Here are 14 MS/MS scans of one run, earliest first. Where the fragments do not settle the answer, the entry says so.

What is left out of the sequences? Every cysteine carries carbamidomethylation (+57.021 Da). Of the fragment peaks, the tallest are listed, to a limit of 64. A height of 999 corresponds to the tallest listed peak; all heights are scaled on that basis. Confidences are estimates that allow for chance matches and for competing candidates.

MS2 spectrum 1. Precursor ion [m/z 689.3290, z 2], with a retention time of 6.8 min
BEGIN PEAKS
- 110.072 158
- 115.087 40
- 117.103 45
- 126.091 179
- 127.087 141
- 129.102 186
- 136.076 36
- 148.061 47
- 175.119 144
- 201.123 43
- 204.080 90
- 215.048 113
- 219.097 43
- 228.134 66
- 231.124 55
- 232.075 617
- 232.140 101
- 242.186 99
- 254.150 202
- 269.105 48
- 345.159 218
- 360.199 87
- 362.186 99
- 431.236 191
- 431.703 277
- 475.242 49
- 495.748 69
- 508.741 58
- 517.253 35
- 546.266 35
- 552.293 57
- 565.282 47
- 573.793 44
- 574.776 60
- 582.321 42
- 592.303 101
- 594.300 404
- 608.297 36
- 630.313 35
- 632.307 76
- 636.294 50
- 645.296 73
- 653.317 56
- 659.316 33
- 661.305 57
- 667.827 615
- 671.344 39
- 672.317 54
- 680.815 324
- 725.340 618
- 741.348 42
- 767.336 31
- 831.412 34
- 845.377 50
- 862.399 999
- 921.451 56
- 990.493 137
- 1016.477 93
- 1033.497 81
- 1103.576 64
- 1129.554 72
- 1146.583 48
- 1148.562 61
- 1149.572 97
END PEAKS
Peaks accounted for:
175.119 y1 +R
475.242 y3 +HY
661.305 y5 +AD
831.412 y6 +K[+42.0106]
1148.562 y9 +GPY
574.776 y9²⁺
201.123 a2
110.072 immonium H
126.091 immonium K(ac)-NH3
136.076 immonium Y
1149.572 y9 13C
Top candidate: VEGPYK[+42.0106]ADHYR at M+1, 0.30

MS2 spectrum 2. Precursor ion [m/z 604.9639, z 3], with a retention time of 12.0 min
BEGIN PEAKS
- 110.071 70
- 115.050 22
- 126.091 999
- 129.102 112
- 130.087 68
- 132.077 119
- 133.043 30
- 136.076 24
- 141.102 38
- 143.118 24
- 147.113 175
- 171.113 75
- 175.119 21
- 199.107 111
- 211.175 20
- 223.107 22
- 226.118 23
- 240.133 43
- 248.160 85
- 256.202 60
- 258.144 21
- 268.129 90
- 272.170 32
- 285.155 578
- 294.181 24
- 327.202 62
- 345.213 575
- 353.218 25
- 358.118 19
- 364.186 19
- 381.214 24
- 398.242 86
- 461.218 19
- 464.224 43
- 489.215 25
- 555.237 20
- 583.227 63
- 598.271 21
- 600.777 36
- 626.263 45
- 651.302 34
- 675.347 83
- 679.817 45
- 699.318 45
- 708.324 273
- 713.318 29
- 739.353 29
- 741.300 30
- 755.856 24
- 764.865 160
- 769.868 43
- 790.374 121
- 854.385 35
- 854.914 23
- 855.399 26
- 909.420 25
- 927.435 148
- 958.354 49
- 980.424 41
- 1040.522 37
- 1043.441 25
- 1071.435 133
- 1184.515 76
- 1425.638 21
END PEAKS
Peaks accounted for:
147.113 y1 +K
248.160 y2 +T
345.213 y3 +P
675.347 y6 +GCI
790.374 y7 +N[+0.9840]
927.435 y8 +H
464.224 y8²⁺
1040.522 y9 +L
600.777 y10²⁺ +C
651.302 y11²⁺ +T
679.817 y12²⁺ +G
708.324 y13²⁺ +G
764.865 y14²⁺ +L
285.155 b2 +NK[+42.0106]
398.242 b3 +L
129.102 y1-H2O
130.087 y1-NH3
327.202 y3-H2O
909.420 y8-H2O
699.318 y13-H2O²⁺
755.856 y14-H2O²⁺
268.129 b2-NH3
381.214 b3-NH3
115.050 internal-GG
171.113 internal-LG
199.107 internal-PT
110.071 immonium H
126.091 immonium K(ac)-NH3
133.043 immonium C(cam)
143.118 immonium K(ac)
Top candidate: NK[+42.0106]LGGTCLHN[+0.9840]GCIPTK, 0.80

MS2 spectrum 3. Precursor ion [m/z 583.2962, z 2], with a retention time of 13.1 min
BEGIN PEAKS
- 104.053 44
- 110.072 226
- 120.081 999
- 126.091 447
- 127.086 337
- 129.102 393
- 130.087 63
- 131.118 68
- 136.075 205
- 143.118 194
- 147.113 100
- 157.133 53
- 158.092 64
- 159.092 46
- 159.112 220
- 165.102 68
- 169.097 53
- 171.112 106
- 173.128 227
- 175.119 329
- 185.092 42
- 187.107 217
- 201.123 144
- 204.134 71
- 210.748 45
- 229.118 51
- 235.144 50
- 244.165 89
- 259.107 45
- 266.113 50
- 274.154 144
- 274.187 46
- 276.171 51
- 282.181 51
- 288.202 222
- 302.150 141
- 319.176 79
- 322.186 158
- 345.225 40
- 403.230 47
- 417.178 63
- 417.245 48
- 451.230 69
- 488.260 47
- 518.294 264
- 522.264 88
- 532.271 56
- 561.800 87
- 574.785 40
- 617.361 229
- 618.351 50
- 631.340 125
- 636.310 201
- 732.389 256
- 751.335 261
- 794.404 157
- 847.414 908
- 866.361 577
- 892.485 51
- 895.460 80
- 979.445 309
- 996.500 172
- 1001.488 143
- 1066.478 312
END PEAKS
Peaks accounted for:
175.119 y1 +R
288.202 y2 +I
417.245 y3 +E
518.294 y4 +T
617.361 y5 +V
732.389 y6 +D
847.414 y7 +D
158.092 y1-NH3
120.081 immonium F
126.091 immonium K(ac)-NH3
143.118 immonium K(ac)
Top candidate: FK[+42.0106]DDVTEIR at M+1, 0.90
Theoretical neutral mass: 1163.5823 Da; Source protein: Translation initiation factor IF-2 (infB, Q8CJQ8)

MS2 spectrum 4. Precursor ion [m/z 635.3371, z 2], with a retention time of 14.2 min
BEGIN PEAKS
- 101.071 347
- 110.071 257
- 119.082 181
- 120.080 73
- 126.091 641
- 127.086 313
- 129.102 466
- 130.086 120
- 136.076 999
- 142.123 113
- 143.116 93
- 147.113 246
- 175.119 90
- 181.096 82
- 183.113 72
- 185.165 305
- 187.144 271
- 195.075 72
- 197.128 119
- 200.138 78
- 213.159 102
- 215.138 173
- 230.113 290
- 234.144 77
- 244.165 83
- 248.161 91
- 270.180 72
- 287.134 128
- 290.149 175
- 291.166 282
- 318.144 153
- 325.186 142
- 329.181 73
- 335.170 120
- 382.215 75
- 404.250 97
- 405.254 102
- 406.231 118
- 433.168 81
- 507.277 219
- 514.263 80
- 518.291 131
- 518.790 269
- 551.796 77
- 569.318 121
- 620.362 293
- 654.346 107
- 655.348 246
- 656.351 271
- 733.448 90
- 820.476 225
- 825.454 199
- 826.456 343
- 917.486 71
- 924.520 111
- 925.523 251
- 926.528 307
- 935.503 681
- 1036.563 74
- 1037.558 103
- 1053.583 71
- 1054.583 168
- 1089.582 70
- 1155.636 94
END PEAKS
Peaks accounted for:
147.113 y1 +K
248.161 y2 +T
406.231 y4 +SA
507.277 y5 +T
620.362 y6 +L
733.448 y7 +I
820.476 y8 +S
935.503 y9 +D
129.102 y1-H2O
130.086 y1-NH3
917.486 y9-H2O
126.091 immonium K(ac)-NH3
136.076 immonium Y
Top candidate: YK[+42.0106]DSILTSATK at M+1, 0.90
Theoretical neutral mass: 1267.6660 Da; Source protein: Lipoprotein (SCO4885, Q9AK41)

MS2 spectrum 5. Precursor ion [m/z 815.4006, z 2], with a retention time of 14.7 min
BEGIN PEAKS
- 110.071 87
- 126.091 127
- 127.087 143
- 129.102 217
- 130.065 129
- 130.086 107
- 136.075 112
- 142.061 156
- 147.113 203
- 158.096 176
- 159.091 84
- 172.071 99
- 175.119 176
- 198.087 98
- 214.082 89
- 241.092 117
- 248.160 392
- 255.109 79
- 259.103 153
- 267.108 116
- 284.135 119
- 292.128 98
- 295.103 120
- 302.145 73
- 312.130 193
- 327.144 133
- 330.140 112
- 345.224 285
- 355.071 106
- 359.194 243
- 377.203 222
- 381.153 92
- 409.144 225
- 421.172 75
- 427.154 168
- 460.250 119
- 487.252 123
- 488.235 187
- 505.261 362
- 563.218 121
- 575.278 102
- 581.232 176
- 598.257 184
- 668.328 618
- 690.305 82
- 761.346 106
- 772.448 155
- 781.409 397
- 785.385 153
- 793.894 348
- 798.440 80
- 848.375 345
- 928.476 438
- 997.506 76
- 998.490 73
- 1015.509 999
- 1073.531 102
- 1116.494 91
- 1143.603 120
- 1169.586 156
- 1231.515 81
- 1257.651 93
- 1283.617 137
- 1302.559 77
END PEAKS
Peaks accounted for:
147.113 y1 +K
248.160 y2 +T
377.203 y3 +E
505.261 y4 +Q
668.328 y5 +Y
781.409 y6 +L
928.476 y7 +F
1015.509 y8 +S
172.071 b3 +GGG
259.103 b4 +S
330.140 b5 +A
129.102 y1-H2O
130.086 y1-NH3
359.194 y3-H2O
487.252 y4-H2O
488.235 y4-NH3
997.506 y8-H2O
998.490 y8-NH3
241.092 b4-H2O
312.130 b5-H2O
427.154 b6-NH3
302.145 a5
292.128 internal-YQ
421.172 internal-YQE
126.091 immonium K(ac)-NH3
136.075 immonium Y
Top candidate: GGGSANK[+42.0106]SFLYQETK at M+1, 0.99
Theoretical neutral mass: 1627.7842 Da; Source protein: Fumarate hydratase class I (fumB, Q9FBN4)

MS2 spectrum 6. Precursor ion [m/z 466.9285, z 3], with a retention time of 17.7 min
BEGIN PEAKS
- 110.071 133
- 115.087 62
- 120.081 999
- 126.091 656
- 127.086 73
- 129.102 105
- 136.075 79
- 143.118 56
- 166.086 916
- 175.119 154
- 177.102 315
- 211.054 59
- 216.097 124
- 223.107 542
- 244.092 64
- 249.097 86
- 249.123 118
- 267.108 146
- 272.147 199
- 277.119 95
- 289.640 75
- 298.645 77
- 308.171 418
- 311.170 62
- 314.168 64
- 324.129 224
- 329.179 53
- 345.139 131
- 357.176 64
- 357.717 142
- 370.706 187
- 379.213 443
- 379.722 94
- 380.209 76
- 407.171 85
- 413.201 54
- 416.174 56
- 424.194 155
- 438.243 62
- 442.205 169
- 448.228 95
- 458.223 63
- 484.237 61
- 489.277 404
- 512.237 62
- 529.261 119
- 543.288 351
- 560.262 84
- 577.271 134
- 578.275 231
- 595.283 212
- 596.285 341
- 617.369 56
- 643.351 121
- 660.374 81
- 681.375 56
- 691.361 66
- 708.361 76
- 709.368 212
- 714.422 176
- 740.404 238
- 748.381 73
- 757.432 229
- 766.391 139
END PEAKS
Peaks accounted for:
175.119 y1 +R
660.374 y5
379.213 y6²⁺ +P
216.097 b2 +TN
345.139 b3 +E
458.223 b4 +L
529.261 b5 +A
370.706 y6-NH3²⁺
512.237 b5-NH3
126.091 immonium K(ac)-NH3
143.118 immonium K(ac)
Top candidate: TNELAIPK[+42.0106]SVQ[+0.9840]R, 0.30; alternatively TNELAIPK[+42.0106]SVQR at M+1, 0.10

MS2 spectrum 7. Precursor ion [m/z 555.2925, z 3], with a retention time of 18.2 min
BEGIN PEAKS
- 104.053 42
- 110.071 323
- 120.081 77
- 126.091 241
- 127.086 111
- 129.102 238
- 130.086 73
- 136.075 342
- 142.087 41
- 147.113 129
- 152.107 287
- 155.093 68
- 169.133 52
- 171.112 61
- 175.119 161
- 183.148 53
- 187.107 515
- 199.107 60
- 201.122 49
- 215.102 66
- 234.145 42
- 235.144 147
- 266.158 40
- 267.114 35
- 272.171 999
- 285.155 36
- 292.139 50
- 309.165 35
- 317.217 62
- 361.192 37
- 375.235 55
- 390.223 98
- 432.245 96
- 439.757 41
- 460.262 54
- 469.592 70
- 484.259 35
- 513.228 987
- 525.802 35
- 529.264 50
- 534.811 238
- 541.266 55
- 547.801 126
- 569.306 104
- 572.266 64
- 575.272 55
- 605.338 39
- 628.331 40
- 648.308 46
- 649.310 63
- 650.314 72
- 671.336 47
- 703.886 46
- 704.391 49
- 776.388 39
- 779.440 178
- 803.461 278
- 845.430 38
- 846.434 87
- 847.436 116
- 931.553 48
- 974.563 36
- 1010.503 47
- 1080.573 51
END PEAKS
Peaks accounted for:
147.113 y1 +K
317.217 y3 +GL
432.245 y4 +D
569.306 y5 +H
285.155 y5²⁺
779.440 y7 +PL
390.223 y7²⁺
439.757 y8²⁺ +V
1080.573 y10 +SD
215.102 b2 +DV
129.102 y1-H2O
130.086 y1-NH3
187.107 a2
110.071 immonium H
126.091 immonium K(ac)-NH3
Top candidate: DVPTK[+42.0106]SDVPLHDGLK at M+1, 0.85
Theoretical neutral mass: 1661.8625 Da; Source protein: Gp5/Type VI secretion system Vgr protein OB-fold domain-containing protein (SCO4246, Q9L0P5)

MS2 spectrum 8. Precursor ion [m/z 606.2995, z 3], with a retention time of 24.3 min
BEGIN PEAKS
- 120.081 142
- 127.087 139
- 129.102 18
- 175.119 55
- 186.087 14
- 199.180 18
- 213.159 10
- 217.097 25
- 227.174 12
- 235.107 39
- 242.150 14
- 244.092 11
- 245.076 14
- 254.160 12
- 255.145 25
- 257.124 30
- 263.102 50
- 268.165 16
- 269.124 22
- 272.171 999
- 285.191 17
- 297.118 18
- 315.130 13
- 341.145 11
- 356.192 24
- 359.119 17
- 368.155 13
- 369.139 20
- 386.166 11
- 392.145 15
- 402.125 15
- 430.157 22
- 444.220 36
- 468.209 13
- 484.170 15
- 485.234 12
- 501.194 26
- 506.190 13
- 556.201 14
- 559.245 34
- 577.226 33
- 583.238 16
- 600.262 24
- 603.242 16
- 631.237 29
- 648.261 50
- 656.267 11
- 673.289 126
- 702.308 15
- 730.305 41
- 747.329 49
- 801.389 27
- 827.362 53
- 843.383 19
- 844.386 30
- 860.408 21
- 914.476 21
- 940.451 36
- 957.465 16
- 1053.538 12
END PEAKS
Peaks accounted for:
175.119 y1 +R
272.171 y2 +P
444.220 y4 +GD
559.245 y5 +D
673.289 y6 +N
844.386 y7 +K[+43.0058]
957.465 y8 +L
263.102 b2 +FD
392.145 b3 +E
506.190 b4 +N
577.226 b5 +A
648.261 b6 +A
747.329 b7 +V
860.408 b8 +I
254.160 y2-H2O
255.145 y2-NH3
656.267 y6-NH3
827.362 y7-NH3
940.451 y8-NH3
1053.538 y9-NH3
631.237 b6-NH3
730.305 b7-NH3
843.383 b8-NH3
235.107 a2
186.087 internal-NA
199.180 internal-IL-CO
213.159 internal-VI
227.174 internal-IL
242.150 internal-AAV
244.092 internal-EN
245.076 internal-DE
257.124 internal-NAA
285.191 internal-LK[+43.0058]
297.118 internal-ENA-H2O
315.130 internal-ENA
356.192 internal-NAAV
359.119 internal-DEN
386.166 internal-ENAA
402.125 internal-NDGD
430.157 internal-DENA
120.081 immonium F
Top candidate: FDENAAVILK[+43.0058]NDGDPR, 0.90
Theoretical neutral mass: 1815.8751 Da; Error: +0.8 ppm; Source protein: Large ribosomal subunit protein uL14 (rplN, Q9L0D0)

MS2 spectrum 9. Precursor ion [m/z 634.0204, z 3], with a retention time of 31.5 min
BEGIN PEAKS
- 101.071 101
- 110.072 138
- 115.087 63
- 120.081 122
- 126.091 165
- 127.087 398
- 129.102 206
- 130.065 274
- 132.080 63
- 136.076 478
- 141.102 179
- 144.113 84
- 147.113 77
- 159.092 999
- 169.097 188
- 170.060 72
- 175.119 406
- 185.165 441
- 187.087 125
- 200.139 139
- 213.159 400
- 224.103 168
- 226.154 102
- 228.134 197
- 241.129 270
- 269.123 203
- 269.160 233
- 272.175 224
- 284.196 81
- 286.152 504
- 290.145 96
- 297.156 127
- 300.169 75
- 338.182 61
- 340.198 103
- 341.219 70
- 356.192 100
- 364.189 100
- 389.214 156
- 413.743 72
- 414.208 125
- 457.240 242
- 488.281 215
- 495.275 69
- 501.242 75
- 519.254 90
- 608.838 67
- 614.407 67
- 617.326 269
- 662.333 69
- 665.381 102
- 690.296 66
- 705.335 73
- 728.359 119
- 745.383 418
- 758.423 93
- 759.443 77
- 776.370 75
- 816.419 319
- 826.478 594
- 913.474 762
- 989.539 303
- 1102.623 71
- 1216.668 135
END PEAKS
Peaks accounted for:
147.113 y1 +K
826.478 y7
413.743 y7²⁺
989.539 y8 +Y
495.275 y8²⁺
1102.623 y9 +I
1216.668 y10 +N
608.838 y10²⁺
665.381 y11²⁺ +I
758.423 y12²⁺ +W
129.102 y1-H2O
341.219 internal-INI
126.091 immonium K(ac)-NH3
136.076 immonium Y
159.092 immonium W
Top candidate: GGK[+42.0106]VWINIYPDRPLTK at M+1, 0.98
Theoretical neutral mass: 1898.0414 Da; Source protein: Large ribosomal subunit protein uL16 (rplP, Q9L0D3)

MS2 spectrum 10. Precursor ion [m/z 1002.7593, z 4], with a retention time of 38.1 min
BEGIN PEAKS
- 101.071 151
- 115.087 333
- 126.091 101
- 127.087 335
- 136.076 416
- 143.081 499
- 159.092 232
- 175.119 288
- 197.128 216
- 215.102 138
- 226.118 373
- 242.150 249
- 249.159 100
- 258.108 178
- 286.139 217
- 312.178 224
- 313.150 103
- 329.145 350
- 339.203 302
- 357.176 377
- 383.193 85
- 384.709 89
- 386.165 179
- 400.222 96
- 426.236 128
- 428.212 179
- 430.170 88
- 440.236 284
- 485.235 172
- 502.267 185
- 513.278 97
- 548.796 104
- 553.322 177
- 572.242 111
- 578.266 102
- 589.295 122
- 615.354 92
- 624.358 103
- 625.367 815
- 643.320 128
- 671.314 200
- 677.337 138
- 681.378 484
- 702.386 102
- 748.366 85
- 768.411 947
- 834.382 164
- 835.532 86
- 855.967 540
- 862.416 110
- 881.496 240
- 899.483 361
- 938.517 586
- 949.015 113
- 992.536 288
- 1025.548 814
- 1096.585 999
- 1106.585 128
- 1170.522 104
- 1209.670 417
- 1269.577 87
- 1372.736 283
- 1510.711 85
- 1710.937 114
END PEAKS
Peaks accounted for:
175.119 y1 +R
312.178 y2 +H
440.236 y3 +Q
553.322 y4 +I
624.358 y5 +A
681.378 y6 +G
768.411 y7 +S
384.709 y7²⁺
881.496 y8 +I
938.517 y9 +G
1025.548 y10 +S
513.278 y10²⁺
1096.585 y11 +A
548.796 y11²⁺
1209.670 y12 +I
1372.736 y13 +Y
1710.937 y16 +PQL
855.967 y16²⁺
899.483 y17²⁺ +S
949.015 y18²⁺ +V
992.536 y19²⁺ +S
143.081 b2 +AA
242.150 b3 +V
357.176 b4 +D
428.212 b5 +A
485.235 b6 +G
671.314 b7 +W
834.382 b8 +Y
1510.711 b14
115.087 a2
400.222 a5
643.320 a7
215.102 internal-VD
226.118 internal-PQ
286.139 internal-AVD
313.150 internal-SPQ
339.203 internal-PQL
426.236 internal-SPQL
430.170 internal-DAGW
502.267 internal-PQLY
578.266 internal-PHTNQ
615.354 internal-PQLYI
677.337 internal-PHTNQV
101.071 immonium Q
126.091 immonium K(ac)-NH3
136.076 immonium Y
159.092 immonium W
625.367 y5 13C
Top candidate: AAVDAGWYPHTNQVGQTGK[+42.0106]SVSPQLYIASGISGAIQHR at M+1, 0.95
Theoretical neutral mass: 4006.0086 Da; Source protein: Electron transfer flavoprotein, alpha subunit (SCO1081, Q9K418)

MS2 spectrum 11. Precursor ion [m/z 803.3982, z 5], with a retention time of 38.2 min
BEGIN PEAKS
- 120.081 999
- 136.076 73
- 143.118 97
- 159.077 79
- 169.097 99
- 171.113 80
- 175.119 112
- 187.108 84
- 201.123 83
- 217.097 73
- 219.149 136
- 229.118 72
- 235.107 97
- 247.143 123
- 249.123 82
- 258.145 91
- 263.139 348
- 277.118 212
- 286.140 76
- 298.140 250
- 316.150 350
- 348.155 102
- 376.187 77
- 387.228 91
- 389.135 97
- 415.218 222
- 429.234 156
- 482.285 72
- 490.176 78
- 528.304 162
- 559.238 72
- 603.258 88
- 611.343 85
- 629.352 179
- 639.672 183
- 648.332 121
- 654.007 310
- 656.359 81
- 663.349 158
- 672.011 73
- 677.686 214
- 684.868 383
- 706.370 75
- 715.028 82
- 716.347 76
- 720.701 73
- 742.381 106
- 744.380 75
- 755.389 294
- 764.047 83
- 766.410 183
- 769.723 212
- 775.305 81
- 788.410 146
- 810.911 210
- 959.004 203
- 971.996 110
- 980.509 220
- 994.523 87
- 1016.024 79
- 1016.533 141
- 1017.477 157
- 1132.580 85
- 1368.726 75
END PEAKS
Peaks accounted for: no ion series assigned
Top candidate: unassigned

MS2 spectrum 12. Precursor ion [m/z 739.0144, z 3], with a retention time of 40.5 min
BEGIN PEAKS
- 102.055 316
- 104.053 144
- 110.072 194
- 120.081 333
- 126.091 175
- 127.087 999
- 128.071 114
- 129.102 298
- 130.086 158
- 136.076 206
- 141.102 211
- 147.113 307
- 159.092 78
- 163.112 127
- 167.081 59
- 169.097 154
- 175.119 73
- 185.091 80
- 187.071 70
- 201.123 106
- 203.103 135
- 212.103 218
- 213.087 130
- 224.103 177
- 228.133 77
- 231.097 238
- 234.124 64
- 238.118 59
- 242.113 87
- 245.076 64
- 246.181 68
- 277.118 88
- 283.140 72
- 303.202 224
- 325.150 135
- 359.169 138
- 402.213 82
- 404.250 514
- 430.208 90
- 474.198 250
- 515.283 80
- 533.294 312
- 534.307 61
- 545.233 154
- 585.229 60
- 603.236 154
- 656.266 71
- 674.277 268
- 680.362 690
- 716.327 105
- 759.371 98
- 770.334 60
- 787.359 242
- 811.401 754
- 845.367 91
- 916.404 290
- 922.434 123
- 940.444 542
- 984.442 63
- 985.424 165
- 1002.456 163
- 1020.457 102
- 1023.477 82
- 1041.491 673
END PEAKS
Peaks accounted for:
147.113 y1 +K
246.181 y2 +V
303.202 y3 +G
404.250 y4 +T
533.294 y5 +E
680.362 y6 +F
811.401 y7 +M
940.444 y8 +E
1041.491 y9 +T
1023.477 y17²⁺
169.097 b2 +AP
283.140 b3 +N
430.208 b4 +F
545.233 b5 +D
674.277 b6 +E
787.359 b7 +L
916.404 b8 +E
129.102 y1-H2O
130.086 y1-NH3
515.283 y5-H2O
922.434 y8-H2O
656.266 b6-H2O
770.334 b7-NH3
985.424 b9-H2O
141.102 a2
402.213 a4
759.371 a7
203.103 internal-TE-CO
212.103 internal-PN
213.087 internal-TE-H2O
231.097 internal-TE
245.076 internal-DE
277.118 internal-FE
359.169 internal-PNF
474.198 internal-PNFD
716.327 internal-PNFDEL
102.055 immonium E
104.053 immonium M
120.081 immonium F
126.091 immonium K(ac)-NH3
Top candidate: APNFDELESK[+42.0106]TEMFETGVK at M+1, 0.99
Theoretical neutral mass: 2213.0198 Da; Source protein: ATP synthase subunit beta (atpD, P0A300)

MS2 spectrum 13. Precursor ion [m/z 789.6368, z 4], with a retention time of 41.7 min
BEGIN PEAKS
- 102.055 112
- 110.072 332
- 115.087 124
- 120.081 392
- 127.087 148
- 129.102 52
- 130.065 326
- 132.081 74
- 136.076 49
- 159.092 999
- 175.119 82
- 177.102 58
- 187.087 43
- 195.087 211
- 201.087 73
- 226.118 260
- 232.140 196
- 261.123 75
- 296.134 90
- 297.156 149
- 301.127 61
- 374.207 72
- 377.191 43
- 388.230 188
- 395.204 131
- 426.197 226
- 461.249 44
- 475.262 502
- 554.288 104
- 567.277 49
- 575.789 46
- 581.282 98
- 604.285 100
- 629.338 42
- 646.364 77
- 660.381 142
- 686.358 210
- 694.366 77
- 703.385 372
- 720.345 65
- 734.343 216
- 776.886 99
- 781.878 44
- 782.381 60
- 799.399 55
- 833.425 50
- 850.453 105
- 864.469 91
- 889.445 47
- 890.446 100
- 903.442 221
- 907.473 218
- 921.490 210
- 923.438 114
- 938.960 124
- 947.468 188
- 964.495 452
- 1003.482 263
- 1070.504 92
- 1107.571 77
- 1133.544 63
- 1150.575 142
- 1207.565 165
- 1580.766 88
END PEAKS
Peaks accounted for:
175.119 y1 +R
232.140 y2 +G
388.230 y4 +GV
475.262 y5 +S
646.364 y6 +K[+43.0058]
703.385 y7 +G
850.453 y8 +F
907.473 y9 +G
964.495 y10 +G
1150.575 y11 +W
575.789 y11²⁺
195.087 b2 +HG
296.134 b3 +T
395.204 b4 +V
581.282 b5 +W
694.366 b6 +I
923.438 b8 +ND
1070.504 b9 +F
1207.565 b10 +H
604.285 b10²⁺
734.343 b12²⁺ +PY
1580.766 b13 +L
903.442 b15²⁺ +PQ
938.960 b16²⁺ +A
1003.482 b17²⁺ +E
629.338 y6-NH3
686.358 y7-NH3
833.425 y8-NH3
890.446 y9-NH3
947.468 y10-NH3
1133.544 y11-NH3
567.277 y11-NH3²⁺
377.191 b4-H2O
781.878 b13-H2O²⁺
201.087 internal-AE
226.118 internal-PQ
261.123 internal-PY
297.156 internal-PQA
301.127 internal-WGG
374.207 internal-PYL
426.197 internal-PQAE
102.055 immonium E
110.072 immonium H
120.081 immonium F
136.076 immonium Y
159.092 immonium W
782.381 b13-H2O²⁺ 13C
Top candidate: HGTVWINDFHPYLPQAEWGGFGK[+43.0058]SGVGR, 0.90
Theoretical neutral mass: 3154.5162 Da; Error: +0.6 ppm; Source protein: Betaine aldehyde dehydrogenase (gbsA, Q9K3J2)

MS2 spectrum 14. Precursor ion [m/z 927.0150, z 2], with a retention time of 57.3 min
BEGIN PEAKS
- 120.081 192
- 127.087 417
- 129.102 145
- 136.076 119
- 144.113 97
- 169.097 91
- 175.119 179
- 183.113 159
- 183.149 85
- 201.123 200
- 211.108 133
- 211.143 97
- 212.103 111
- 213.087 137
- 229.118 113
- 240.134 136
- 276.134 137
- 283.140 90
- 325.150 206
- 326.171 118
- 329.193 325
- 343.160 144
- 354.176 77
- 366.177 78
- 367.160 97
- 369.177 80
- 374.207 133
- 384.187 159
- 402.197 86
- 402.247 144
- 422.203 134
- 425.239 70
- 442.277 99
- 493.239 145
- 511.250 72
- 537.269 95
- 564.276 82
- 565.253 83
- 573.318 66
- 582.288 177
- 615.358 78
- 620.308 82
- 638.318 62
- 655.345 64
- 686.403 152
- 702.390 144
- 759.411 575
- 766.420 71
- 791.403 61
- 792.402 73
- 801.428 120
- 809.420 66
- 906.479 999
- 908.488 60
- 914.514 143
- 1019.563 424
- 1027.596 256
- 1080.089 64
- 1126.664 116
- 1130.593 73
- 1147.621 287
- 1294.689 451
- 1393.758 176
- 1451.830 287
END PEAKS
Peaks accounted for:
175.119 y1 +R
329.193 y3 +PG
442.277 y4 +L
573.318 y5 +M
686.403 y6 +L
801.428 y7 +D
914.514 y8 +L
1027.596 y9 +L
1126.664 y10 +V
1451.830 y13 +PDL
213.087 b2-H2O
Top candidate: ETK[+42.0106]PDLVLLDLMLPGR at M+1, 0.99
Theoretical neutral mass: 1851.0176 Da; Source protein: DNA-binding response regulator MtrA (SCO3013, Q9KYW8)

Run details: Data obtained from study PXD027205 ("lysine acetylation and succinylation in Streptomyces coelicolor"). Organism(s): Streptomyces coelicolor. The study maps lysine acetylation and succinylation in Streptomyces coelicolor and tests how deleting the sirtuin-type deacylases CobB1 and CobB2 changes them. Wild type was profiled for the acetylome, and wild type, ∆SccobB1 and ∆SccobB2 were quantified in three biological replicates after antibody enrichment of acetylated or succinylated peptides. Digestion: trypsin. The instrument in this experiment was Q Exactive HF-X; ions were fragmented by HCD.